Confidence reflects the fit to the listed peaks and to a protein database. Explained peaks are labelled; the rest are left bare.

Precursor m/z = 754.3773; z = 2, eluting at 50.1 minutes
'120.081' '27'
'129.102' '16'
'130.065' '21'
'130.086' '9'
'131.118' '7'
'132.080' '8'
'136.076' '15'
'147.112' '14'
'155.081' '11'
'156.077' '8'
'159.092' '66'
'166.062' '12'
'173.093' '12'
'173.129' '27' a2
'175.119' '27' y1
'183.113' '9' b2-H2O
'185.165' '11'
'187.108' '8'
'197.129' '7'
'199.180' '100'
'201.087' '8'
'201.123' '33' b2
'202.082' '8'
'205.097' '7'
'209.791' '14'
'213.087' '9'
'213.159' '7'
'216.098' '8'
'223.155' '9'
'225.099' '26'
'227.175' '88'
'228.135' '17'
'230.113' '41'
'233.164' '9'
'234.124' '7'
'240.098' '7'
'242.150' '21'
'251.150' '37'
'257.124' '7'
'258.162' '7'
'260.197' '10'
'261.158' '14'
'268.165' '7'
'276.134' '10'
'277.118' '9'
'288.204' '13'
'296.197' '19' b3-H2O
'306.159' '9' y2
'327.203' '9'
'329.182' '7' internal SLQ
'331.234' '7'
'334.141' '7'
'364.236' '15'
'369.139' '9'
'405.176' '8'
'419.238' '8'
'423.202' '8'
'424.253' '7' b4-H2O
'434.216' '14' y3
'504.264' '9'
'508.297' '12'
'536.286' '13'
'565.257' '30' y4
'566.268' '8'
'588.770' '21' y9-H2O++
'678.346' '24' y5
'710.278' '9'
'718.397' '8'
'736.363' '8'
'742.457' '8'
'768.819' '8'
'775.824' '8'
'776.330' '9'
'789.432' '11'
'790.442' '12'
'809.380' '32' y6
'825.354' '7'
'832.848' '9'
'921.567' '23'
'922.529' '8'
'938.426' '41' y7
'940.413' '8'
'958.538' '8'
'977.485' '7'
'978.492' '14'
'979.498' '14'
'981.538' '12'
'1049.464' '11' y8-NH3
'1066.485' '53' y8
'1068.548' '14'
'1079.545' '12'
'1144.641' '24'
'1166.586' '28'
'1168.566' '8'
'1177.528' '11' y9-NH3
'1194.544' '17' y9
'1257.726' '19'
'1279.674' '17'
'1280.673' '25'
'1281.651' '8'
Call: LSLQQEMLMQMR (0.99)
Formula: C62H110N18O19S3
Precursor mass error: +2.9 ppm
Matched intensity: 25%
Measured neutral mass: 1506.740 Da
Residues whose order the peaks leave open: L1-S2

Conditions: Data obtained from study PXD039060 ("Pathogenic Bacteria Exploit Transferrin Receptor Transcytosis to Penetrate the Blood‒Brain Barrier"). The sample was sourced from Homo sapiens. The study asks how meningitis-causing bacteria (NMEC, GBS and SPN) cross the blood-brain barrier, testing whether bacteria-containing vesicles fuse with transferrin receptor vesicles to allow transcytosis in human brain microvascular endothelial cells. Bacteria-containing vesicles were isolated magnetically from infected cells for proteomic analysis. The sample was digested using trypsin. The fragmentation method was HCD, and the measurements were made on Q Exactive HF.